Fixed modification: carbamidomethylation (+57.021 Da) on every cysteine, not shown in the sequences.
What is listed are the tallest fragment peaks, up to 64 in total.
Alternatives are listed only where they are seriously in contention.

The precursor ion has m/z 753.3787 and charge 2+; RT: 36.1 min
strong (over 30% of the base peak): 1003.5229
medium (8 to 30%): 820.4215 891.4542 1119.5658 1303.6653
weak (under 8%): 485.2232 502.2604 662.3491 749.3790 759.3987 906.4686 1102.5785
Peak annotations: 759.3987: y(7); 906.4686: y(8) +F; 1003.5229: y(9) +P; 502.2604: y(9) 2+; 1102.5785: y(10) +V; 1303.6653: y(13) +GGS; 485.2232: b(6)-H2O
ID: AMGGSVPFEEALAAR
Reliability: 0.90
Elemental formula: C65H104N18O21S
Calculated monoisotopic mass: 1504.7344 Da
Matched intensity: 76%
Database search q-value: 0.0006

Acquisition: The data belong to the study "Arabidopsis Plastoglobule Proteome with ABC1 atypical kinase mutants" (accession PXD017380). The material is from Arabidopsis thaliana. Enzyme: trypsin. Analysis was carried out on Q Exactive.